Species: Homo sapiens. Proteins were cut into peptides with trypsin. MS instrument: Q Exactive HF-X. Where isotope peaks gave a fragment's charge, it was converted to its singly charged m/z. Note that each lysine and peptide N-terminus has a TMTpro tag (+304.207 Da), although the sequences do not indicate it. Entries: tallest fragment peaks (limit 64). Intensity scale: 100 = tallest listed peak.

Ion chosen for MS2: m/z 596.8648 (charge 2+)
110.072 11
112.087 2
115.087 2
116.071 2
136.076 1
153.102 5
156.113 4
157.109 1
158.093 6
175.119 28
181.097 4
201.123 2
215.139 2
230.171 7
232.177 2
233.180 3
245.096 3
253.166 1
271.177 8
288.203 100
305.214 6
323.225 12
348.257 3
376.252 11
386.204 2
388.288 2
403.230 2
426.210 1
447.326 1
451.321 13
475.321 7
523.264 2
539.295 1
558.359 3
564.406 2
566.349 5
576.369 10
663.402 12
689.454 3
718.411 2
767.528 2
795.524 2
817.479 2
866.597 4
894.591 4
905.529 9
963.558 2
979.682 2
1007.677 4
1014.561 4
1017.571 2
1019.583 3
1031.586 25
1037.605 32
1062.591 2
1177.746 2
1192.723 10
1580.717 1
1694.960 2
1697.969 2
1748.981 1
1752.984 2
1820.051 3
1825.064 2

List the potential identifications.
AVTITDLR, confident, 99%

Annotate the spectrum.
y1 +R (175.119) | y2 +L (288.203) | y3 +D (403.230) | y6 +TIT (718.411) | y7 +V (817.479) | b1 +A (376.252) | b2 +V (475.321) | b3 +T (576.369) | b4 +I (689.454) | b6 +TD (905.529) | y1-H2O (157.109) | y1-NH3 (158.093) | y2-NH3 (271.177) | y3-NH3 (386.204) | b3-H2O (558.359) | a1 (348.257) | a2 (447.326) | p (1192.723) | int(VT) (201.123) | int(TI) (215.139) | imm(R-NH3) (112.087) | intact tag (305.214)

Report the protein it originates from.
STAM-binding protein (STAMBP, O95630), residues 417 to 424.

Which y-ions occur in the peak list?
y1, y2, y3, y6 and y7.